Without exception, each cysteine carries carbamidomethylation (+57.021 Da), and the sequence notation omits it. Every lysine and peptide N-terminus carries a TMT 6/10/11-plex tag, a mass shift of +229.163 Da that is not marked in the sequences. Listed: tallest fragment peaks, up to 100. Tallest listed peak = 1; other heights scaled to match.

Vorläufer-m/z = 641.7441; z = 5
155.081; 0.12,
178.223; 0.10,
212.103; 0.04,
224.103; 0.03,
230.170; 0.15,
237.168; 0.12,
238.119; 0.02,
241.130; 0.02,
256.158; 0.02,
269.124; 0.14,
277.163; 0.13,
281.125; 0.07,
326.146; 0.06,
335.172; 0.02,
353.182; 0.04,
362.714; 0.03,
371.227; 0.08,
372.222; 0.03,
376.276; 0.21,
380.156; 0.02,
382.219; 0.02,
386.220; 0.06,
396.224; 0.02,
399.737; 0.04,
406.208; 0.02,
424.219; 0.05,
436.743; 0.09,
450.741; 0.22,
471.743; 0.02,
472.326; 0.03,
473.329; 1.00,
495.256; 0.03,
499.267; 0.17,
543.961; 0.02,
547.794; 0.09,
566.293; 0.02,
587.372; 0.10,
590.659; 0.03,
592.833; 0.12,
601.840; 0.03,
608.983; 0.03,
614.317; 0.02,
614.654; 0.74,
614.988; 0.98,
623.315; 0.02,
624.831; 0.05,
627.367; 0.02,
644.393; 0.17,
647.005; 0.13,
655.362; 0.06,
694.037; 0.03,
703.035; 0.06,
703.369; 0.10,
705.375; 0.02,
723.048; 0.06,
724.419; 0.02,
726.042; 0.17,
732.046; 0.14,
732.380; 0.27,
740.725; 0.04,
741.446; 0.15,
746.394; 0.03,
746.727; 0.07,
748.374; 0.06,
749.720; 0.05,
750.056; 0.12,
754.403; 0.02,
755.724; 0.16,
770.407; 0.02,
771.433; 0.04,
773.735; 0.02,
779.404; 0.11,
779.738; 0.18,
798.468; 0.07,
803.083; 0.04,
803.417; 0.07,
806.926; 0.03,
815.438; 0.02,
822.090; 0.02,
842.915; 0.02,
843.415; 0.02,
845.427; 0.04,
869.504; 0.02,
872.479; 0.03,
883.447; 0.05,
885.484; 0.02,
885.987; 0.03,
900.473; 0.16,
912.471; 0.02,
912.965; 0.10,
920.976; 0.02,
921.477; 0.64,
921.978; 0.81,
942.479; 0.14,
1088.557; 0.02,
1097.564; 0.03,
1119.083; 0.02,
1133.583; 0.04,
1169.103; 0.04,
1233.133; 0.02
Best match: QRQEEPPPGPQRPDPPASAAAGPGNPK, confident
Formula: C133[13C]8H224N40[15N]2O43; Calculated monoisotopic mass: 3203.6842 Da; Error: -0.0 ppm; Matched intensity: 80%; Bond coverage: 18 of 26; Protein's organism: Mus musculus
Fragment matches:
internal PG: 155.081
internal NP: 212.103
intact tag: 230.170
y2(2+): 237.168
internal PGN: 269.124
internal GPGN: 326.146
internal PPAS: 353.182
y5-NH3(2+): 362.714
y5(2+): 371.227
y1: 376.276
internal PQR: 382.219
b4(2+): 386.220
y6(2+): 399.737
internal PPASA: 424.219
b5(2+): 450.741
y2: 473.329
internal PPASAA: 495.256
b6(2+): 499.267
b12(3+): 543.961
b7(2+): 547.794
y3: 587.372
b14(3+): 614.654
b14(3+)+i: 614.988
b9(2+): 624.831
y4-NH3: 627.367
y4: 644.393
b15(3+): 647.005
b17(3+): 703.035
b17(3+)+i: 703.369
y5-NH3: 724.419
b18(3+): 732.046
b18(3+)+i: 732.380
y5: 741.446
b4-NH3: 754.403
b19(3+): 755.724
b4: 771.433
b20(3+): 779.404
b20(3+)+i: 779.738
y6: 798.468
b21(3+): 803.083
b21(3+)+i: 803.417
b12-NH3(2+): 806.926
b12(2+): 815.438
b22(3+): 822.090
y7: 869.504
a5: 872.479
b5-NH3: 883.447
b5: 900.473
b14-H2O(2+): 912.471
b14-NH3(2+): 912.965
b14(2+): 921.477
b14(2+)+i: 921.978
b18-H2O(2+): 1088.557
b18(2+): 1097.564

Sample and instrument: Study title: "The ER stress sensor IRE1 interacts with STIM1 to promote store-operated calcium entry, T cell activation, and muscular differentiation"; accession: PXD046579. The sample material stems from Mus musculus. Conditions of this sample: strain: mouse embryonic fibroblasts; material: cells; medium: 25 mM glucose medium; extract: Fe-NTA phosphopeptide enrichment; mixed genotypes: IRE1 knockout and IRE1 knockout with IRE1-HA re-expression. Digestion: trypsin. Instrument and fragmentation method: Orbitrap Fusion Lumos, HCD.